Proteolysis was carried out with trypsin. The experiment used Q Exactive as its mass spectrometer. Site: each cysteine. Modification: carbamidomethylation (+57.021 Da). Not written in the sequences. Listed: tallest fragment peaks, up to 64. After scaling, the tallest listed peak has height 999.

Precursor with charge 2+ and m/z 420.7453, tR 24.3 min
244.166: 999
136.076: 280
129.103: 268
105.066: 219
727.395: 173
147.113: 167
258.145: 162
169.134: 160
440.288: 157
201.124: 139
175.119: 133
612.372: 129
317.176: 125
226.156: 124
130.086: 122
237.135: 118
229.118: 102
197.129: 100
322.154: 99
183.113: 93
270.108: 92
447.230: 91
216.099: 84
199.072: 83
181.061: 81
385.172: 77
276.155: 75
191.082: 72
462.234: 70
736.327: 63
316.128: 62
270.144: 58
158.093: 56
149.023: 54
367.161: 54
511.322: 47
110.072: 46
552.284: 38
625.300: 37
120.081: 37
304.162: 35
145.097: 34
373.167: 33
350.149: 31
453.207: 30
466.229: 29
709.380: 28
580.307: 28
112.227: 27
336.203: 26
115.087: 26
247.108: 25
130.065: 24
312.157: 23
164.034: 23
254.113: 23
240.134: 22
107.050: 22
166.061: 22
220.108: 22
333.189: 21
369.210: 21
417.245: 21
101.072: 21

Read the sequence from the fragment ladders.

Precursor m/z = 420.7453, charge = 2+, neutral mass = 839.476 Da.

The y-ion series, read from the C-terminus, with a start of 19.018 (water plus a proton):
y1 147.113: +128.095 = K
y2 244.166: +97.053 = P
y4 440.288: +196.122 = perhaps P + V (order unknown)
y5 511.322: +71.034 = A
y6 612.372: +101.050 = T
y7 727.395: +115.023 = D
Remainder from the last y ion to MH+: 113.09 = L/I

These singly charged ions give only part of the sequence: LDTA<gap 196.122>PK. L is written for L/I.

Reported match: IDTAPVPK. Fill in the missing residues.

Gap 196.122 -> PV (196.121)
The whole peptide comes to 839.475 Da, against 839.476 measured.

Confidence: 99%
Assigned peaks:
ion	m/z
y1-H2O	129.103
y1-NH3	130.086
y1	147.113
a2	201.124
y2-H2O	226.156
b2	229.118
y2	244.166
internal TAP	270.144
b3-H2O	312.157
internal TAPV	369.210
internal DTAP	385.172
y4	440.288
y5	511.322
y6	612.372
y7	727.395